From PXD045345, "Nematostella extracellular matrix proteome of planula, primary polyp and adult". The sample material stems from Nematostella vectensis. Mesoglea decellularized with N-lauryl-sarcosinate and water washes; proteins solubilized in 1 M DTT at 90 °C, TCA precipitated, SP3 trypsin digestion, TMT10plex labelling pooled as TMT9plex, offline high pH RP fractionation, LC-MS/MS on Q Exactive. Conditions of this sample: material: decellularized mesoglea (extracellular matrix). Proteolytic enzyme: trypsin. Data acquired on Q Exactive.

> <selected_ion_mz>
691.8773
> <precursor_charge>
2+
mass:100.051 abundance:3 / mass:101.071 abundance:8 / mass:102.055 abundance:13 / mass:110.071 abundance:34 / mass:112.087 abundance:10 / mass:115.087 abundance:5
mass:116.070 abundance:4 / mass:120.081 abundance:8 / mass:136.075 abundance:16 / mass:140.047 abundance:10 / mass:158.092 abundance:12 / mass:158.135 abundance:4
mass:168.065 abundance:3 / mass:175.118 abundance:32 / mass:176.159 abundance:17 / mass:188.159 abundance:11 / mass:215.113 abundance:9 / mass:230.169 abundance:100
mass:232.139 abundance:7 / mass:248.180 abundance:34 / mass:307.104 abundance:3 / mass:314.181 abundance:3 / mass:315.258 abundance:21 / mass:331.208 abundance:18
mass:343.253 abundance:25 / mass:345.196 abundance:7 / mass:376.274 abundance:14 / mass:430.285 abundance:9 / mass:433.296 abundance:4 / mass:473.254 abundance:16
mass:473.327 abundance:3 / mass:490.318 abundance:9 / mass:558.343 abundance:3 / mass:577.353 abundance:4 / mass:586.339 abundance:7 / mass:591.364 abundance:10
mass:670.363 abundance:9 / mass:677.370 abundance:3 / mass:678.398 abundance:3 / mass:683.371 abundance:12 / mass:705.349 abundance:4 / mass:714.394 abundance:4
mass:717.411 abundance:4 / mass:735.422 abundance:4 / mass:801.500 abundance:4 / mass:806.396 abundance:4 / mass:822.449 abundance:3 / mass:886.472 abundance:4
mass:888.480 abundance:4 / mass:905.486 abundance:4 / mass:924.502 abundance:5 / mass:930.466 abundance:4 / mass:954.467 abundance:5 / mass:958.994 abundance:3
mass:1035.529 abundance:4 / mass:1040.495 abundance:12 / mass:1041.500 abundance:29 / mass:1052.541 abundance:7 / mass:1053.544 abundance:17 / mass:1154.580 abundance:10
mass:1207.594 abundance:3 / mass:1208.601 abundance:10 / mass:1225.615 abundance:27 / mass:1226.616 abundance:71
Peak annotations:
y1 +R: 175.118
y2 +G: 232.139
y3 +V: 331.208
y7: 705.349
y8 +T: 806.396
y10 +SF: 1040.495
b1 +[TMT6plex]-I: 343.253
b2 +S: 430.285
b3 +F: 577.353
b4 +T: 678.398
b5 +G: 735.422
b6 +S: 822.449
b8 +TE: 1052.541
y1-NH3: 158.092
y2-NH3: 215.113
y3-NH3: 314.181
b5-H2O: 717.411
b7-H2O: 905.486
a1: 315.258
imm(E): 102.055
imm(R-NH3): 112.087
imm(F): 120.081
intact tag: 230.169
Hits:
1. [TMT6plex]-ISFTGSTEVGR	0.99
PTMs: a TMT 6/10/11-plex tag on the N-terminus | Molecular formula: C57[13C]4H100N15[15N]O20 | Precursor mass error: -0.3 ppm | Bond coverage: 9 of 10 | Source protein: Aldehyde dehydrogenase domain-containing protein (NEMVEDRAFT_v1g245626, A7SJA5) | Position in protein: 229-239 | Residues the ladder does not order: T7-E8